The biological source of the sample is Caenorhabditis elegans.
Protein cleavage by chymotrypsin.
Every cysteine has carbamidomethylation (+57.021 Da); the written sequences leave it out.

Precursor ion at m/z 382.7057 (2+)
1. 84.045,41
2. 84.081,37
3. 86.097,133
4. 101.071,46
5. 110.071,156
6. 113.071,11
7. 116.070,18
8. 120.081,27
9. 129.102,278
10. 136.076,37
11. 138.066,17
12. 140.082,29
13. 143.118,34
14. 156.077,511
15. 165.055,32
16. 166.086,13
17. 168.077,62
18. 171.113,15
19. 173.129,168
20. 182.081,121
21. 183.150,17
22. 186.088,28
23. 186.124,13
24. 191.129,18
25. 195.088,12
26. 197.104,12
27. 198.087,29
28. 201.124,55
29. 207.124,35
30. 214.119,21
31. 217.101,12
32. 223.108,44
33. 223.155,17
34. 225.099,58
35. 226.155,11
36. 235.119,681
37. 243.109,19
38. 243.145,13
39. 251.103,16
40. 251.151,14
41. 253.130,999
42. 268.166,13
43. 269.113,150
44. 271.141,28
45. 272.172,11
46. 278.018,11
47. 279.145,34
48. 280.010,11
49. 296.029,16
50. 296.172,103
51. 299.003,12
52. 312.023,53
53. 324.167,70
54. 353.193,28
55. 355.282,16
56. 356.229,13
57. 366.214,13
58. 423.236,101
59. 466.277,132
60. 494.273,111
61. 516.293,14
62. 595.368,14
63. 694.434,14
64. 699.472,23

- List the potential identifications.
  QGGVGIPH
Conf.: 0.99

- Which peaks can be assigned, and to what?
  84.045,imm Q-NH3
86.097,imm L/I
101.071,a1
110.071,imm H
138.066,y1-H2O
143.118,int. GI-CO
156.077,y1
168.077,b2-H2O
171.113,int. GI
186.088,b2
214.119,int. GGV
225.099,b3-H2O
235.119,y2-H2O
243.109,b3
253.130,y2
268.166,int. GIP
271.141,int. GGVG
324.167,b4-H2O
366.214,y3
423.236,y4
494.273,b6-H2O

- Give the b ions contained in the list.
  b2 and b3.

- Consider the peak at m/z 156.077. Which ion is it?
  That's y1 at m/z 156.077, in other words the last residue (H), charge 1+.